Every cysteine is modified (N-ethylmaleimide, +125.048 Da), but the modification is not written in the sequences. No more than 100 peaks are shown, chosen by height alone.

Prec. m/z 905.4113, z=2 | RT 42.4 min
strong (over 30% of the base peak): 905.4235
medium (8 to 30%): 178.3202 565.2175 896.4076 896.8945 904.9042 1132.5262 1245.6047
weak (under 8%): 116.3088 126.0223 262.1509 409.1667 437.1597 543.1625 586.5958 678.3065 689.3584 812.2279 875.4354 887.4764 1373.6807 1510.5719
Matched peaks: 262.15: y2 | 689.36: y6 | 875.44: y8 | 1132.53: y10 | 1245.60: y11 | 1373.68: y12 | 437.16: b4 | 565.22: b5 | 678.31: b6 | 409.17: a4 | 896.41: precursor-H2O²⁺ | 896.89: precursor-NH3²⁺
Matches:
1. [-17.0265]-QMGHQLEQGEQEAVSR	90%
Modifications: cyclisation to pyroglutamate on the N-terminus | Molecular formula: C73H116N24O28S | Bond coverage: 6 of 15 | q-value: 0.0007 | Precursor neutral mass: 1808.808 Da | Residues the ladder does not order: Q1-H4, E7-Q8, G9-E10, Q11-V14, S15-R16

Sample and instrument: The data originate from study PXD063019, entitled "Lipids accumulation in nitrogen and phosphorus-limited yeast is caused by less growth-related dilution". Species in the dataset: Yarrowia lipolytica and Rhodotorula toruloides. Conditions of this sample: strain: IFO0880; material: cells; method: label-free data-dependent acquisition, Orbitrap Fusion Lumos. Proteolysis was carried out with trypsin. Which fragmentation method? HCD.